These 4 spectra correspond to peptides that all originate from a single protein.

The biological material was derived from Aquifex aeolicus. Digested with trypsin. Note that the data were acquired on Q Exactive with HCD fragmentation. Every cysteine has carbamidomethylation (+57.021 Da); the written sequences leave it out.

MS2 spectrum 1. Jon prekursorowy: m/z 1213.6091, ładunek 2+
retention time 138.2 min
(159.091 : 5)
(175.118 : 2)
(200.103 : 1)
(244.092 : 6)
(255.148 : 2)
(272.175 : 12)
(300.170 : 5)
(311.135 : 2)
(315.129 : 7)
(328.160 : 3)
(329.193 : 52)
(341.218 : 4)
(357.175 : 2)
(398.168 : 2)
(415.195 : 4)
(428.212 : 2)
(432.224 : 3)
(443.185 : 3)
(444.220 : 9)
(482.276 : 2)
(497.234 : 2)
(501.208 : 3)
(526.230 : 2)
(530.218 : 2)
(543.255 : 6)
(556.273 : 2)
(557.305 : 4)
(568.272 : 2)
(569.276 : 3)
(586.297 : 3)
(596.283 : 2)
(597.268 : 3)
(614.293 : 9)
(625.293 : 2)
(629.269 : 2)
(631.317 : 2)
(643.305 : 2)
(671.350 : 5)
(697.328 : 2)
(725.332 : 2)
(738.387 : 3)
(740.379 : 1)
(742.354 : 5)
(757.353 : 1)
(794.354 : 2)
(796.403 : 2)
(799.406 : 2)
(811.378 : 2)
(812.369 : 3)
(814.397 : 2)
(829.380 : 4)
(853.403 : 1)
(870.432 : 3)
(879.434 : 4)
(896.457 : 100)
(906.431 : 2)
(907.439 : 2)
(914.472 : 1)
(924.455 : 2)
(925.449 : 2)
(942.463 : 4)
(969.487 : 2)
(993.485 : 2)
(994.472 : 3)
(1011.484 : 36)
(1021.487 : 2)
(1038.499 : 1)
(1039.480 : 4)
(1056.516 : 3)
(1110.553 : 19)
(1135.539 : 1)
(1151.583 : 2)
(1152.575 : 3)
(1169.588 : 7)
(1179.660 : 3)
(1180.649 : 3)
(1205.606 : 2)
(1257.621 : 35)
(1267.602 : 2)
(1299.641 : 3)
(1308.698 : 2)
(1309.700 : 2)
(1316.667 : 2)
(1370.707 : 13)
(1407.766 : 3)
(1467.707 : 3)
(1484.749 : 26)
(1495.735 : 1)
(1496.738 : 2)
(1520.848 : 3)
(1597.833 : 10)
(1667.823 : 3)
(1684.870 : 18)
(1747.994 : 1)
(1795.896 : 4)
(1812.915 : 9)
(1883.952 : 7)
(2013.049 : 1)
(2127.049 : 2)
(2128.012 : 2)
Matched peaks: y1 +R 175.118, y2 +P 272.175, y3 +G 329.193, y4 +D 444.220, y5 +I 557.305, y6 +N 671.350, y7 +Q 799.406, y8 +P 896.457, y9 +D 1011.484, y10 +V 1110.553, y11 +F 1257.621, y12 +L 1370.707, y13 +N 1484.749, y14 +L 1597.833, y15 +S 1684.870, y16 +Q 1812.915, y17 +A 1883.952, y19 +DQ 2127.049, b2 +WI 300.170, b3 +D 415.195, b4 +Q 543.255, b5 +A 614.293, b6 +Q 742.354, b7 +S 829.380, b8 +L 942.463, b9 +N 1056.516, b10 +L 1169.588, b11 +F 1316.667, y2-NH3 255.148, y8-NH3 879.434, y9-H2O 993.485, y13-NH3 1467.707, y15-NH3 1667.823, y16-NH3 1795.896, b4-NH3 526.230, b5-H2O 596.283, b5-NH3 597.268, b6-NH3 725.332, b7-H2O 811.378, b8-H2O 924.455, b8-NH3 925.449, b9-H2O 1038.499, b9-NH3 1039.480, b10-H2O 1151.583, b10-NH3 1152.575, b11-NH3 1299.641, a5 586.297, a8 914.472, QA internal 200.103, DQ internal 244.092, DQA internal 315.129, QAQ internal 328.160, IDQ internal 357.175, IDQA internal 428.212, PQNID internal 568.272, PQNIDG internal 625.293, immonium W 159.091
Possible identities:
  WIDQAQSLNLFVDPQNIDGPR	99%
Probably co-isolated: EYGSEIAGVIVEPIAGNMGVVPPK [z=2] - y3 341.218, y12 1179.660, y13 1308.698, y14 1407.766, y15 1520.848

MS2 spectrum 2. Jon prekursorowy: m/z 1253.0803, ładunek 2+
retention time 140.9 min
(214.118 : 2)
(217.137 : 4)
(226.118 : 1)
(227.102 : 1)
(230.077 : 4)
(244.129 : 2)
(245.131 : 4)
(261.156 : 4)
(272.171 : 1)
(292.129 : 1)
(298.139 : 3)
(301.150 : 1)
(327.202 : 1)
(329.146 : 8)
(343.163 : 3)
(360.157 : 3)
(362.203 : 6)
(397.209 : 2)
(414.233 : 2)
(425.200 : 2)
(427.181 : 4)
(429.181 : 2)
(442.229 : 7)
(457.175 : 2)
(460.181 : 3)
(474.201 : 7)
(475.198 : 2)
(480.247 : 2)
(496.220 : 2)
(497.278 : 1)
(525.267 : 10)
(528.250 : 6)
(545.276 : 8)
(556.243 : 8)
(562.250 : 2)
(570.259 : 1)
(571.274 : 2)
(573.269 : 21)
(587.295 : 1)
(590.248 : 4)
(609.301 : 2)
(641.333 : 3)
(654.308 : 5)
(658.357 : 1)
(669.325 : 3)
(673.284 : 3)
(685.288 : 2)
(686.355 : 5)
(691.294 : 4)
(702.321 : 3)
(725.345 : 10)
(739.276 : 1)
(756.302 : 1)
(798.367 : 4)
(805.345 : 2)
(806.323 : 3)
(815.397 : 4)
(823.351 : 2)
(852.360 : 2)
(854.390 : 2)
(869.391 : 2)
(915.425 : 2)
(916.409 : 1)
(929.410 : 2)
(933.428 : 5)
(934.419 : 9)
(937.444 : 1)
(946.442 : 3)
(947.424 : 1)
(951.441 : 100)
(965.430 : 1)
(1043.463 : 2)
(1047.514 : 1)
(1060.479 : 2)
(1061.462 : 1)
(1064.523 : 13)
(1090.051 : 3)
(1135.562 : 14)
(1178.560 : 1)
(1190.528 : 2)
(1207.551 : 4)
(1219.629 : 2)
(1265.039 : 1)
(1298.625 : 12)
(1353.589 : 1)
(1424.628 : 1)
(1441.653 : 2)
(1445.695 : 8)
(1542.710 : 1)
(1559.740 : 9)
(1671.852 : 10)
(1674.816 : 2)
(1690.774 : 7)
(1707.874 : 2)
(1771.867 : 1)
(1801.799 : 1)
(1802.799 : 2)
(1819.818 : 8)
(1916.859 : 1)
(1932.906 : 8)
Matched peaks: y2 +NK 261.156, y3 +T 362.203, y4 +Y 525.267, y5 +E 654.308, y6 +A 725.345, y7 +E 854.390, y8 +P 951.441, y9 +I 1064.523, y10 +A 1135.562, y11 +Y 1298.625, y12 +F 1445.695, y13 +N 1559.740, y14 +M 1690.774, y15 +E 1819.818, y16 +I 1932.906, b2 +ML 245.131, b3 +D 360.157, b4 +N 474.201, b5 +V 573.269, b6 +I 686.355, b7 +E 815.397, b8 +M 946.442, b9 +N 1060.479, b10 +F 1207.551, b12 +YA 1441.653, y2-NH3 244.129, y8-H2O 933.428, y8-NH3 934.419, y13-NH3 1542.710, y15-H2O 1801.799, y15-NH3 1802.799, y20-H2O 2+ 1178.560, b4-NH3 457.175, b5-NH3 556.243, b6-NH3 669.325, b7-NH3 798.367, b8-NH3 929.410, b9-NH3 1043.463, b10-NH3 1190.528, b11-NH3 1353.589, b12-NH3 1424.628, a2 217.137, a5 545.276, a6 658.357, NV internal 214.118, PE internal 227.102, DN internal 230.077, PEA internal 298.139, NVI internal 327.202, DNV internal 329.146, LDN internal 343.163, PEAE internal 427.181, LDNV internal 442.229, NFYA internal 496.220, PEAEY internal 590.248, PEAEYT internal 691.294
Possible identities:
  MLDNVIEMNFYAIPEAEYTNK	90%

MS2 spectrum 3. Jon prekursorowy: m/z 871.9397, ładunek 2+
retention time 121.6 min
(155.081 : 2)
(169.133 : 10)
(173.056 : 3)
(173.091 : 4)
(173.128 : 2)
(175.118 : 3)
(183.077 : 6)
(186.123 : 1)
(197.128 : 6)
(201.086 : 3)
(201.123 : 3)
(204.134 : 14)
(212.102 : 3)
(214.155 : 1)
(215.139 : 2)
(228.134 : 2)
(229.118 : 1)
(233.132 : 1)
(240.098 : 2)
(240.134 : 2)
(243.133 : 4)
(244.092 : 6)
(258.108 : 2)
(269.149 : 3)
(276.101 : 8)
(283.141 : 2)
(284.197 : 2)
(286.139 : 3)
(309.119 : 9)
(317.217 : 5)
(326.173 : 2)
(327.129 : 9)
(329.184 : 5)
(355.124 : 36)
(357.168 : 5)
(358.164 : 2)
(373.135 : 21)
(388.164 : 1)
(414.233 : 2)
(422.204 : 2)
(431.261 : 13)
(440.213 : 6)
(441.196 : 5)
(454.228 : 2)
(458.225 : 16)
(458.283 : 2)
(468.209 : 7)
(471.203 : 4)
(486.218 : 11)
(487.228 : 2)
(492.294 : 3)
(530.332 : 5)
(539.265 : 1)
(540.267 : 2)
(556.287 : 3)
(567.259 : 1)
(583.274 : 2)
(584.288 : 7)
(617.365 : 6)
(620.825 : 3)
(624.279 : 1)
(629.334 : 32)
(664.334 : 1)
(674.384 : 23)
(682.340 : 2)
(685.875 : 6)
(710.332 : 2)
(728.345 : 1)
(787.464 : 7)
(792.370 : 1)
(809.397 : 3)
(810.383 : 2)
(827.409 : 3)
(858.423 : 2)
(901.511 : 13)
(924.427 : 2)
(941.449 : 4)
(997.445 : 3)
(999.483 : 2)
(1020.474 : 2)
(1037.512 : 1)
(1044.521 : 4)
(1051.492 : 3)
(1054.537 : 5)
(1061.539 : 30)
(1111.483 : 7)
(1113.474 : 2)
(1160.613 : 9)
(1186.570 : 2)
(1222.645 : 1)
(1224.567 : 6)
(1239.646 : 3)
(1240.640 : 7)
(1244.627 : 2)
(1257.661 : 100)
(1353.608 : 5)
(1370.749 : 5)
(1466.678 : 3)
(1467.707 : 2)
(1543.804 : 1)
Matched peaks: y2 +GK 204.134, y3 +L 317.217, y4 +N 431.261, y5 +V 530.332, y6 +S 617.365, y7 +G 674.384, y8 +L 787.464, y9 +N 901.511, y10 +C 1061.539, y11 +V 1160.613, y12 +P 1257.661, y12 2+ 629.334, y13 +L 1370.749, y13 2+ 685.875, b2 +EA 201.086, b3 +G 258.108, b4 +D 373.135, b5 +L 486.218, b6 +P 583.274, b7 +V 682.340, y2-H2O 186.123, y4-NH3 414.233, y10-NH3 1044.521, y12-H2O 1239.646, y12-NH3 1240.640, y12-NH3 2+ 620.825, b2-H2O 183.077, b3-H2O 240.098, b4-H2O 355.124, b5-H2O 468.209, b7-H2O 664.334, b10-H2O 1051.492, a2 173.091, a5 458.225, PV-CO internal 169.133, GD internal 173.056, PV internal 197.128, DL-CO internal 201.123, NL internal 228.134, DL internal 229.118, AGD internal 244.092, GDL internal 286.139, DLP internal 326.173, CNL internal 388.164, PVCN internal 471.203, PVCNL internal 584.288
Possible identities:
  EAGDLPVCNLGSVNLGK	99%

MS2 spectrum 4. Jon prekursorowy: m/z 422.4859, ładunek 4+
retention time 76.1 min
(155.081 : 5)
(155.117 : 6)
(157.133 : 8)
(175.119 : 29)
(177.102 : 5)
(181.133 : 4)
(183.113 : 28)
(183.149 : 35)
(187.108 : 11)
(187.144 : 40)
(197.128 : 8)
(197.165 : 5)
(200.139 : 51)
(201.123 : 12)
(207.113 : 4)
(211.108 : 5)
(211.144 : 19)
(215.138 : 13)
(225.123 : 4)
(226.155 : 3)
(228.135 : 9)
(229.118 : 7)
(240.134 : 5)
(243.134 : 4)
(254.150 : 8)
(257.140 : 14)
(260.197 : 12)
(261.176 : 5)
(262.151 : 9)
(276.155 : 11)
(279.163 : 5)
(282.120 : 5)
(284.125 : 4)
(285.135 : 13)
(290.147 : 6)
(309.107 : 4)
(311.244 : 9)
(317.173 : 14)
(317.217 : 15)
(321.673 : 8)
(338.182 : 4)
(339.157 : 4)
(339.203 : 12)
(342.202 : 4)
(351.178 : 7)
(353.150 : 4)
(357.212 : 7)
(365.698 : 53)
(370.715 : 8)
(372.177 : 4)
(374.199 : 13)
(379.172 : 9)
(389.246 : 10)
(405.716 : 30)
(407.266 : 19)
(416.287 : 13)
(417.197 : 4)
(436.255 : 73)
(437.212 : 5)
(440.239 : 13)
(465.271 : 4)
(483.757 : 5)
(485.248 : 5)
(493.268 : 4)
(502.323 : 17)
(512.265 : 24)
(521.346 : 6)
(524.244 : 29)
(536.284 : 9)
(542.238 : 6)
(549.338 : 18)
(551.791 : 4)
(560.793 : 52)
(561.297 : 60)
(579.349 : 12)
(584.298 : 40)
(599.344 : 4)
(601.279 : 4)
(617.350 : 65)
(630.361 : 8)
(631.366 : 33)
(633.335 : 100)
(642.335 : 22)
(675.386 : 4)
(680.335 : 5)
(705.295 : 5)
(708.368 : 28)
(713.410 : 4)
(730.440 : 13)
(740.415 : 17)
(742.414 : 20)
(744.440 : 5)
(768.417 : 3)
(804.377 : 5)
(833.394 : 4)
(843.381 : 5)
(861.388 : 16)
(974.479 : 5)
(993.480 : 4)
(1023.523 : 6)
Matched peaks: y2 +IK 260.197, y3 +G 317.217, y4 +V 416.287, y5 +Y 579.349, y6 +Y 742.414, y7 2+ +H 440.239, y8 2+ +S 483.757, y9 +G 1023.523, y9 2+ 512.265, y10 2+ +P 560.793, y10 3+ 374.199, b2 +EV 229.118, b3 +K 357.212, y10-H2O 2+ 551.791, b2-H2O 211.108, b3-H2O 339.203, b4-H2O 436.255, b5-H2O 549.338, a2 201.123, GSH internal 282.120, PGSH internal 379.172, PGSHY internal 542.238, PGSHYY internal 705.295, y10 2+ isotope 561.297
Possible identities:
  EVKPLPGSHYYVGIK	99%

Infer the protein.
Ribonucleoside-diphosphate reductase subunit alpha (nrdA, O66503).

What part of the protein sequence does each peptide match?
EVKPLPGSHYYVGIK (386-400), EAGDLPVCNLGSVNLGK (514-530), MLDNVIEMNFYAIPEAEYTNK (547-567), WIDQAQSLNLFVDPQNIDGPR (746-766).

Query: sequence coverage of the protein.
74 of 801 residues covered (9%).